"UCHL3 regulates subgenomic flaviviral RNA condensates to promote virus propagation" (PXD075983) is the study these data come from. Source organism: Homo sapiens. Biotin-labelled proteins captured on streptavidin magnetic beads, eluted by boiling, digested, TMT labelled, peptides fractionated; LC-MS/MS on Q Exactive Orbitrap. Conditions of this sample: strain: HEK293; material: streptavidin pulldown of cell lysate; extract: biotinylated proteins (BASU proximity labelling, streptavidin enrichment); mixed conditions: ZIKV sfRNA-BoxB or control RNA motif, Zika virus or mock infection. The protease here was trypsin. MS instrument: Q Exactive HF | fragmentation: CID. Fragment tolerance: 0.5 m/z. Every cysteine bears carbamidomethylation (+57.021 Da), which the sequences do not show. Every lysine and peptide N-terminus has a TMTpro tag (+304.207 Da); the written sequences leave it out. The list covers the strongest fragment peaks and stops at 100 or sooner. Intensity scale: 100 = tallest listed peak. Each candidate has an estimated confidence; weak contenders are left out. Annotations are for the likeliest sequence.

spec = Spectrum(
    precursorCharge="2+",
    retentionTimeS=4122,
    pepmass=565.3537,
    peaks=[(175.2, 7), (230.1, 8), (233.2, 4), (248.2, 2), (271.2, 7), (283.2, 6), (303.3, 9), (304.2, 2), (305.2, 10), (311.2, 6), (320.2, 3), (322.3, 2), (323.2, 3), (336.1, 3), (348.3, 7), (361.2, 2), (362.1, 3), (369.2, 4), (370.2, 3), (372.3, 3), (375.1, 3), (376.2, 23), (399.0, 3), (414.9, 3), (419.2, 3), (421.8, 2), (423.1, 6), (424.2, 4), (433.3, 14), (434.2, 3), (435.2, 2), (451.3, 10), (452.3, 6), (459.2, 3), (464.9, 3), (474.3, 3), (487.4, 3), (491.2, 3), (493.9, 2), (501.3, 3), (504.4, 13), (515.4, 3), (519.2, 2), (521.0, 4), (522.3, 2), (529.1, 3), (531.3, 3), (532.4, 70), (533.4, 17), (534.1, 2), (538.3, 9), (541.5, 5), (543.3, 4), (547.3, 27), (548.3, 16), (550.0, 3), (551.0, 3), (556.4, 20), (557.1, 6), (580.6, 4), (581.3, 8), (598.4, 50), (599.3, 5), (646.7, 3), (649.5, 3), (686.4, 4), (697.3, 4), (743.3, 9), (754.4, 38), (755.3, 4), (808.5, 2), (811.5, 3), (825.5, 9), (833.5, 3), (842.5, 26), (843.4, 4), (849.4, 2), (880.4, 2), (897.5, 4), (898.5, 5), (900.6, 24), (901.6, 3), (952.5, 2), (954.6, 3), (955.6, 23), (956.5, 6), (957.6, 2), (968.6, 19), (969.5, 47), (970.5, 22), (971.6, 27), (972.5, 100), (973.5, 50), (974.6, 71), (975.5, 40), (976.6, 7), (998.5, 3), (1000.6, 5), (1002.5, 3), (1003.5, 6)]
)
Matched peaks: 532.4 = b3; 598.4 = y6; 754.4 = y8; 842.5 = b7; 376.2 = b1; 955.6 = b8; 556.4 = parent-H2O++; 533.4 = b3 13C; 433.3 = b2; 504.4 = a3; 743.3 = b6; 581.3 = y6-NH3; 175.2 = y1; 348.3 = a1; 956.5 = b8 13C; 599.3 = y6 13C; 843.4 = b7 13C; 755.3 = y8 13C; 686.4 = b5; 434.2 = b2 13C; 501.3 = y5
Best hit: AGVPGGVIR
Confidence: secure, 99%
Alternative assignments: none
Modified residues: only the fixed ones
Cleavages seen: 8 of 8
Protein match: RPA-related protein RADX (RADX, Q6NSI4)
Residues: 27-35
Protein's organism: Homo sapiens
Neutral mass: 1128.693 Da
Order not shown by the fragments: none